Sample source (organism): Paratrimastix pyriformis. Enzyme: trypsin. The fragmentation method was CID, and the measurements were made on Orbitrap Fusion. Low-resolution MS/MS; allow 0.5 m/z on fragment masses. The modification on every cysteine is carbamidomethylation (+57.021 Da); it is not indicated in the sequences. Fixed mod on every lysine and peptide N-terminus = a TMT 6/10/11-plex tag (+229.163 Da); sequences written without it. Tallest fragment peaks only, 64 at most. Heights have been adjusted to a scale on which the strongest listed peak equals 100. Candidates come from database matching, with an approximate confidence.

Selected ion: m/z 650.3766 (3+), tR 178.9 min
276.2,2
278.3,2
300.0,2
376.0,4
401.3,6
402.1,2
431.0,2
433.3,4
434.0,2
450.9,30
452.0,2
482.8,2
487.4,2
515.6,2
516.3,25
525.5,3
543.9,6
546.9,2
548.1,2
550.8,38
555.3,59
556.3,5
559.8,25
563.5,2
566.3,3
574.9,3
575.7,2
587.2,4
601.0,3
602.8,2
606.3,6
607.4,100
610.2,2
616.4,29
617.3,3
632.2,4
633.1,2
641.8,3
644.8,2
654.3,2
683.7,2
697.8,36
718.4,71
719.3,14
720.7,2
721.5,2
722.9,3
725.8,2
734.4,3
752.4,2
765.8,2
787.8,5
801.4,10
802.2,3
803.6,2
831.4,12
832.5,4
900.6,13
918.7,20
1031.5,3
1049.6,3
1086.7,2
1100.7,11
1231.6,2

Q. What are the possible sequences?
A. VDPLFVMSLYPGLLR [very high]

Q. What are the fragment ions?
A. 401.3 -> y3 +LLR, 555.3 -> y5 +PG, 718.4 -> y6 +Y, 918.7 -> y8 +SL, 1049.6 -> y9 +M, 525.5 -> y9(2+), 574.9 -> y10(2+) +V, 654.3 -> b4, 801.4 -> b5 +F, 900.6 -> b6 +V, 559.8 -> b8(2+) +MS, 616.4 -> b9(2+) +L, 697.8 -> b10(2+) +Y, 550.8 -> b8-H2O(2+), 607.4 -> b9-H2O(2+), 450.9 -> y8-H2O(2+) or b6(2+), 516.3 -> b7(2+) or y9-H2O(2+), 831.4 -> y7 or b13(2+), 556.3 -> y5 13C, 719.3 -> y6 13C, 802.2 -> b5 13C

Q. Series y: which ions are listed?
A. y3, y5, y6, y8, y9 and y10.

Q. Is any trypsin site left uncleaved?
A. No, none.

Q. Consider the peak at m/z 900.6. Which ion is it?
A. At m/z 900.6: b6, corresponding to the first 6 residues (VDPLFV), charge 1+.

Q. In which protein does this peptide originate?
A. Vacuolar sorting protein 39/Transforming growth factor beta receptor-associated domain-containing protein (PAPYR_924, A0ABQ8UZT7), residues 691 to 705.